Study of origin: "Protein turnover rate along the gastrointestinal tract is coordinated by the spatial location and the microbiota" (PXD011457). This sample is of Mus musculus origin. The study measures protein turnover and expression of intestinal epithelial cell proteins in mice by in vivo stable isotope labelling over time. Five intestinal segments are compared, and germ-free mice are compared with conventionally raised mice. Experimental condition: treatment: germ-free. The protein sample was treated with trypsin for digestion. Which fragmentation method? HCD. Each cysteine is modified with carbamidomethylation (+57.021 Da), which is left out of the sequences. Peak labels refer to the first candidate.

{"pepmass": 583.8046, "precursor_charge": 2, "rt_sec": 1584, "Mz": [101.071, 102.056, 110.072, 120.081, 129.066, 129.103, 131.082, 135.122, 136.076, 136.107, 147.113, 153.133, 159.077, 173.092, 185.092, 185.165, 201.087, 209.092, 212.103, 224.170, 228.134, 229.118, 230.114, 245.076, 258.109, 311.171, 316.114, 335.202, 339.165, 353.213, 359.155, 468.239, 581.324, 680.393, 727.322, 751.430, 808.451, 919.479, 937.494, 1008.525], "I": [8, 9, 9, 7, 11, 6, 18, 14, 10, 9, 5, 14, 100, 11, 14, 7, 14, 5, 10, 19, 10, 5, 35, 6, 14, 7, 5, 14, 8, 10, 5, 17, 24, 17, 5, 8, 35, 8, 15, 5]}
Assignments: 153.133 (y(1)); 224.170 (y(2)); 353.213 (y(3)); 468.239 (y(4)); 581.324 (y(5)); 680.393 (y(6)); 751.430 (y(7)); 808.451 (y(8)); 937.494 (y(9)); 1008.525 (y(10)); 159.077 (b(2)); 230.114 (b(3)); 359.155 (b(4)); 135.122 (y(1)-H2O); 136.107 (y(1)-NH3); 335.202 (y(3)-H2O); 919.479 (y(9)-H2O); 212.103 (b(3)-H2O); 131.082 (a(2)); 101.071 (internal GA-CO); 129.066 (internal GA); 173.092 (internal AE-CO); 201.087 (internal AE); 228.134 (internal GAV); 229.118 (internal LD); 245.076 (internal DE); 258.109 (internal GAE); 316.114 (internal DEA); 102.056 (immonium E)
Call: TGAEGAVLDEAK(+6.02) 99%
Mods: a heavy SILAC label on K12; Share of listed intensity explained: 85%; Cleavages seen: 10 of 11; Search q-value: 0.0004; Observed mass: 1165.595 Da; Stretches of unproven order: T1-G2